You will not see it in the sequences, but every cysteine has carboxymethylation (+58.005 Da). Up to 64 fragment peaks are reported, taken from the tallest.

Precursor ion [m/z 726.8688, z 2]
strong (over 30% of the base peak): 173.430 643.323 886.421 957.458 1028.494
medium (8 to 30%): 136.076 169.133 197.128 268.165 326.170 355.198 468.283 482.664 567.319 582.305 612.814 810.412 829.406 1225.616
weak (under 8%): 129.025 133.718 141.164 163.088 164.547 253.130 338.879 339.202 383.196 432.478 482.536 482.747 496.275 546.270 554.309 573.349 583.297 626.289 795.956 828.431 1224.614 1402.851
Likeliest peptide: LDPVAAGWPPCLR
Chance of being right: 0.99
Alternatives: none in contention
Elemental formula: C66H101N17O18S; Calculated monoisotopic mass: 1451.7231 Da; Backbone bonds with an ion: 8 of 12; Order not fixed by the main ion series: L1-D2, P10-R13
Peak annotations: 169.133 int. PV-CO | 197.128 int. PV | 268.165 int. PVA | 326.170 b3 | 339.202 int. PVAA | 468.283 a5 | 496.275 b5 | 546.270 y4 | 567.319 b6 | 582.305 int. PVAAGW | 612.814 y11++ | 626.289 y5-NH3 | 643.323 y5 | 810.412 b8 | 829.406 y6 | 886.421 y7 | 957.458 y8 | 1028.494 y9 | 1224.614 y11 | 1225.616 y11 M+1

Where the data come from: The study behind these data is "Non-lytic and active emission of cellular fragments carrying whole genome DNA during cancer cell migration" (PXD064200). Organism of origin: Mus musculus. The study characterises large non-lytic cellular fragments, termed motile vesicles (MoVes), released by migrating cancer cells, and asks whether they carry genomic DNA and distinct proteins. Vesicle proteins isolated from the conditioned medium of mouse 4T1 breast cancer cells were profiled by LC-MS/MS. Only one run is deposited here, so no comparisons are supported. The peptides result from digestion with trypsin. The mass spectrometer used for acquisition was Orbitrap Fusion.